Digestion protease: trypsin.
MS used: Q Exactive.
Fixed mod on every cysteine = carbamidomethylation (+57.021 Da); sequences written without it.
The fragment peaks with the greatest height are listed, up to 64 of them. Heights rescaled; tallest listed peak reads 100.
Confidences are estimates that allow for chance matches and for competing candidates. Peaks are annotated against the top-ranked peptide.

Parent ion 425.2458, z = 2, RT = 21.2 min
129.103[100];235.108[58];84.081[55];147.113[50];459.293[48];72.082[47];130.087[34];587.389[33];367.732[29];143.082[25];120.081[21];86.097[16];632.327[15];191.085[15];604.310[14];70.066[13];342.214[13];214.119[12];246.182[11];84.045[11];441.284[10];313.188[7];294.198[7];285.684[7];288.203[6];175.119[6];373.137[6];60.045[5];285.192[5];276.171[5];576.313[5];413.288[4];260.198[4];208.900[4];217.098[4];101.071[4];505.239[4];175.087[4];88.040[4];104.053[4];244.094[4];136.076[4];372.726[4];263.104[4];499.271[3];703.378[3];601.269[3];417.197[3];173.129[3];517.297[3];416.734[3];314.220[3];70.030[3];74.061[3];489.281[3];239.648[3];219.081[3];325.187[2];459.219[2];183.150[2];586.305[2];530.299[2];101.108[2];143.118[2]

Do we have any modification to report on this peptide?
No.

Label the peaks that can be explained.
147.113 y1 | 246.182 y2 | 459.293 y5 | 587.389 y6 | 294.198 y6++ | 367.732 y7++ | 263.104 b2 | 505.239 b5 | 604.310 b6 | 703.378 b7 | 129.103 y1-H2O | 130.087 y1-NH3 | 285.684 y6-NH3++ | 586.305 b6-H2O | 88.040 a1 | 235.108 a2 | 576.313 a6 | 416.734 precursor-NH3++ | 214.119 internal-GGV | 276.171 internal-FK | 313.188 internal-GGVV | 342.214 internal-KGGV | 72.082 V immonium | 84.081 K-NH3 immonium | 101.108 K immonium | 120.081 F immonium

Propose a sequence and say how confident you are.
DFKGGVVK, probability 99%

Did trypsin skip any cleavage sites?
1 left uncut: after K3.